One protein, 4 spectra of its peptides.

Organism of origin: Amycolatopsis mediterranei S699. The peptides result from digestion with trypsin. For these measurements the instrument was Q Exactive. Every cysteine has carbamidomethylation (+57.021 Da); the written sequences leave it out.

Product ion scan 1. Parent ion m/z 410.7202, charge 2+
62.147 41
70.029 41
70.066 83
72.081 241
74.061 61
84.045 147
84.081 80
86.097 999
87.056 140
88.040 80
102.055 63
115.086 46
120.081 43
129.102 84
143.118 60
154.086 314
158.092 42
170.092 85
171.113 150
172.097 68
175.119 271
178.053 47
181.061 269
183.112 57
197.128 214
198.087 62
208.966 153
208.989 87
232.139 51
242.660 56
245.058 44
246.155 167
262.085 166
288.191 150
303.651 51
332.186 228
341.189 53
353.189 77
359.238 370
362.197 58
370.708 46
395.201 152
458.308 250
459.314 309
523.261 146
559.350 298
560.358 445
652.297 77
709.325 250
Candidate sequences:
* NM[Oxidation]TVLAR 0.99
Interpreted peaks: [(72.081, "imm. V"), (74.061, "imm. T"), (86.097, "imm. L/I"), (87.056, "a1"), (158.092, "y1-NH3"), (175.119, "y1"), (198.087, "b2-CH4SO"), (245.058, "b2-NH3"), (246.155, "y2"), (262.085, "b2"), (359.238, "y3"), (458.308, "y4"), (559.350, "y5")]

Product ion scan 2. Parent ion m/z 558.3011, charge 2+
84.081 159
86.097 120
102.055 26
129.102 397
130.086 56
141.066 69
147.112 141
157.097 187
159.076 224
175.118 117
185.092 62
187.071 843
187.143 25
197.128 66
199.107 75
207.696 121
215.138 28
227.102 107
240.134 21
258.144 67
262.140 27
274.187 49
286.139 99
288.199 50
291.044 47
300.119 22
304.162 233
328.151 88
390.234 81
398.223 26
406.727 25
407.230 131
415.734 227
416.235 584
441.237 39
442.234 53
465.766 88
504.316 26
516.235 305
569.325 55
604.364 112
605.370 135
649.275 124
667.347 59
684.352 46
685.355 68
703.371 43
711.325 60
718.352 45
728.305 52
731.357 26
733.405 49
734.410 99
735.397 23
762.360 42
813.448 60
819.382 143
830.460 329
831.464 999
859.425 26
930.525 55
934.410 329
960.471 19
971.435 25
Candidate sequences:
* GEVPETLKDK 0.99
Interpreted peaks: [(84.081, "imm. K-NH3"), (86.097, "imm. L/I"), (102.055, "imm. E"), (129.102, "y1-H2O"), (130.086, "y1-NH3"), (147.112, "y1"), (159.076, "a2"), (187.071, "b2"), (258.144, "a3"), (262.140, "y2"), (286.139, "b3"), (328.151, "PET internal"), (390.234, "y3"), (406.727, "y7-H2O++"), (415.734, "y7++"), (441.237, "PETL internal"), (569.325, "PETLK internal"), (604.364, "y5"), (684.352, "PETLKD internal"), (733.405, "y6"), (830.460, "y7")]

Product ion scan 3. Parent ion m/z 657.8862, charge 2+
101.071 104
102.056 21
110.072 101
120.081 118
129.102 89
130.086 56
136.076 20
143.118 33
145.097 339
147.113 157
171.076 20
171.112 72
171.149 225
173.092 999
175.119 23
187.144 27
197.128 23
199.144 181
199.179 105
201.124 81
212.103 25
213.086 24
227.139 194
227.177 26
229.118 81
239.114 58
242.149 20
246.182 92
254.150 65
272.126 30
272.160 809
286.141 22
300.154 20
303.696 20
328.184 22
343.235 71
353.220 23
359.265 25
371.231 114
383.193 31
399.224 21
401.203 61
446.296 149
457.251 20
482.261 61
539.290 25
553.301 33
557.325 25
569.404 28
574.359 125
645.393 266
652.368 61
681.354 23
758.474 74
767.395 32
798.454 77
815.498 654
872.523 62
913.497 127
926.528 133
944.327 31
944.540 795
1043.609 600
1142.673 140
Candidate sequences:
* TAVVEGLAQSIVK 0.99
Interpreted peaks: [(101.071, "imm. Q"), (102.056, "imm. E"), (129.102, "y1-H2O"), (130.086, "y1-NH3"), (143.118, "AV-CO internal"), (145.097, "a2"), (147.113, "y1"), (171.112, "AV internal"), (171.149, "VV-CO internal"), (173.092, "b2"), (199.144, "VV internal"), (201.124, "SI internal"), (229.118, "VE internal"), (242.149, "GLA internal"), (246.182, "y2"), (254.150, "b3-H2O"), (272.160, "b3"), (286.141, "VEG internal"), (300.154, "EGL internal"), (328.184, "VVE internal"), (343.235, "a4"), (353.220, "b4-H2O"), (359.265, "y3"), (371.231, "b4"), (399.224, "AVVE internal"), (446.296, "y4"), (482.261, "b5-H2O"), (557.325, "y5-NH3"), (574.359, "y5"), (645.393, "y6"), (652.368, "b7-H2O"), (758.474, "y7"), (815.498, "y8"), (926.528, "y9-H2O"), (944.540, "y9"), (1043.609, "y10"), (1142.673, "y11")]

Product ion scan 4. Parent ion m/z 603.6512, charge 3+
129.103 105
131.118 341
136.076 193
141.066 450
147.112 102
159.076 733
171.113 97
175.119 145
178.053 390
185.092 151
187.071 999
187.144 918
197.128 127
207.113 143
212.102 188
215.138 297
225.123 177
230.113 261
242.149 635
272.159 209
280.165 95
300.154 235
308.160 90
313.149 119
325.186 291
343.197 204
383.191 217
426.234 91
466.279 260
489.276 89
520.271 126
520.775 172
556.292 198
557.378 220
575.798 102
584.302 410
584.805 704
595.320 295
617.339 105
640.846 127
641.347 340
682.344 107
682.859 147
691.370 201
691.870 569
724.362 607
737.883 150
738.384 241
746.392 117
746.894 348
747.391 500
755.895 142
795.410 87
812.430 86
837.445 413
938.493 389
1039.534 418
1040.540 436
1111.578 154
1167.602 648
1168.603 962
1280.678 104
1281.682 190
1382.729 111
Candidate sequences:
* GELQTIGATTLEEYRK 0.99
Interpreted peaks: [(129.103, "y1-H2O"), (136.076, "imm. Y"), (147.112, "y1"), (159.076, "a2"), (187.071, "b2"), (212.102, "GAT-H2O internal"), (230.113, "GAT internal"), (242.149, "IGA internal"), (272.159, "a3"), (300.154, "b3"), (325.186, "LQT-H2O internal"), (343.197, "LQT internal"), (466.279, "y3"), (520.271, "y8++"), (575.798, "y10-NH3++"), (584.302, "y10++"), (595.320, "y4"), (640.846, "y11++"), (682.344, "b7-NH3"), (682.859, "y12-NH3++"), (691.370, "y12++"), (724.362, "y5"), (746.392, "y13-H2O++"), (746.894, "y13-NH3++"), (747.391, "y13-NH3++ isotope"), (837.445, "y6"), (938.493, "y7"), (1039.534, "y8"), (1040.540, "y8 isotope"), (1167.602, "y10"), (1280.678, "y11")]

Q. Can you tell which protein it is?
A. ATP-dependent Clp protease ATP-binding subunit ClpC (RAM_44790, A0A9R0P745).

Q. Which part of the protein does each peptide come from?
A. NMTVLAR (154-160), TAVVEGLAQSIVK (200-212), GEVPETLKDK (213-222), GELQTIGATTLEEYRK (292-307).

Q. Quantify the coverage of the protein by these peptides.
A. Covered residues: 46/831 (6%).